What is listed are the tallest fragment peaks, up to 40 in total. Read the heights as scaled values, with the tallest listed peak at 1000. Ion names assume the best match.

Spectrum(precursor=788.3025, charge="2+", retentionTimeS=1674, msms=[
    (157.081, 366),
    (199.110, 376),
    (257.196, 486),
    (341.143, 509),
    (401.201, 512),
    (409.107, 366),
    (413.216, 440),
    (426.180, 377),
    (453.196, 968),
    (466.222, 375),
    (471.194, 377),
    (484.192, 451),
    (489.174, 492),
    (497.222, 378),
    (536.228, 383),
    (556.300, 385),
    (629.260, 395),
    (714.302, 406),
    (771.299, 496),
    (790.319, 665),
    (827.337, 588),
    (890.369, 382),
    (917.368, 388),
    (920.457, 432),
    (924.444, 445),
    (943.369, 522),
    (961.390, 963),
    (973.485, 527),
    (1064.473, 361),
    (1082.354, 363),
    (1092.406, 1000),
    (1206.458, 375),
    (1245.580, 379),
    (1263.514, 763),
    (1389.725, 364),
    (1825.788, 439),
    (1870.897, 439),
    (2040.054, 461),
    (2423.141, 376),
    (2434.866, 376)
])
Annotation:
ion	m/z
y5	484.192
y10	917.368
b9	790.319
b12	961.390
b13	1092.406
b15	1206.458
b16	1263.514
b12-H2O	943.369
Interpretation: PGMGAMGGMGGGMGGGM[+15.9949]F
ID confidence: fairly high
Mods: oxidation on M17; Elemental formula: C62H98N18O20S5; Precursor mass error: +6.1 ppm; Matched intensity: 27%; Bond coverage: 6 of 17; Organism: Homo sapiens; Precursor neutral mass: 1574.590 Da

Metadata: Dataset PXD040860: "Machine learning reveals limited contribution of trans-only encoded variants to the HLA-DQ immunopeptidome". Sampled organism(s): Homo sapiens. HLA-DQ affinity purification with SPVL3 antibody from cell pellets, acid elution, offline C18 RP-HPLC fractionation at pH 2 (2-min fractions), with iRT peptides added; nanoLC C18 gradient, TripleTOF 5600, positive mode IDA with CID. Conditions of this sample: run type: fraction series; strain: IHW09013; material: HLA-homozygous B lymphoblastoid cells; medium: RPMI with 15% fetal bovine serum and sodium pyruvate; extract: HLA-DQ-bound peptides (SPVL3 antibody affinity eluate); fraction: RP-HPLC fraction 26. No protease digestion was performed before the peptides were measured. Mass spectrometer: TripleTOF 5600.